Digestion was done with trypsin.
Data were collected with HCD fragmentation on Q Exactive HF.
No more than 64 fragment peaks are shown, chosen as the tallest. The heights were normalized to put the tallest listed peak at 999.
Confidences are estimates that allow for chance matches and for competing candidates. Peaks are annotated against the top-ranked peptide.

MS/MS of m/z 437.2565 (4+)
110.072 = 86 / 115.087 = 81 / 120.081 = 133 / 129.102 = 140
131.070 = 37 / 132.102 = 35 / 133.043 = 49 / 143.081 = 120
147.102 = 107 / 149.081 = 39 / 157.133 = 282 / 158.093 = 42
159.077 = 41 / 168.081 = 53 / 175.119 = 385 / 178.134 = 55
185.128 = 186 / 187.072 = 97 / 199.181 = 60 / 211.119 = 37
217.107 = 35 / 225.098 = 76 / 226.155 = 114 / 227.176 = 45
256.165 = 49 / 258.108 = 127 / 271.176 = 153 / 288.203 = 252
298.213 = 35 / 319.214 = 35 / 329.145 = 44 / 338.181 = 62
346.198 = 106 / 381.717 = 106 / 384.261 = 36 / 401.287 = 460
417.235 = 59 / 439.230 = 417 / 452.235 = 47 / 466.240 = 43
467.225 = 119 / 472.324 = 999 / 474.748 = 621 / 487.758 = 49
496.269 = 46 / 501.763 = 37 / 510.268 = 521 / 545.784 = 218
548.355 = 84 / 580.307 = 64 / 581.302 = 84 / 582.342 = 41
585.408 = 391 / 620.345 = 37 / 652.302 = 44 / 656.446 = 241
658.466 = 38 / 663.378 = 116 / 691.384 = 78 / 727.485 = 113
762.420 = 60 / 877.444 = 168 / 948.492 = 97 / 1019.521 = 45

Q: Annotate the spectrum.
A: 175.119 (y1), 288.203 (y2), 401.287 (y3), 472.324 (y4), 585.408 (y5), 656.446 (y6), 727.485 (y7), 226.155 (b2), 620.345 (b6), 691.384 (b7), 346.198 (b7^2), 762.420 (b8), 381.717 (b8^2), 877.444 (b9), 439.230 (b9^2), 948.492 (b10), 474.748 (b10^2), 1019.521 (b11), 510.268 (b11^2), 545.784 (b12^2), 581.302 (b13^2), 158.093 (y1-17), 271.176 (y2-17), 384.261 (y3-17), 466.240 (b10-17^2), 115.087 (internal AA-28), 143.081 (internal AA), 157.133 (internal LA-28), 159.077 (internal AD-28), 185.128 (internal LA), 187.072 (internal AD), 199.181 (internal LL-28), 227.176 (internal LL), 256.165 (internal LAA), 258.108 (internal AAD), 298.213 (internal IAL), 329.145 (internal AADA), 110.072 (immonium H)

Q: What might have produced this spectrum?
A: KPHGSLAADAAAAIALLR 99%

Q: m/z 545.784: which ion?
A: m/z 545.784 is identified as b12^2, representing the first 12 residues (KPHGSLAADAAA), charge 2+.

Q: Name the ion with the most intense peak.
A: The signal at m/z 472.324 corresponds to y4, namely the last 4 residues (ALLR), charge 1+.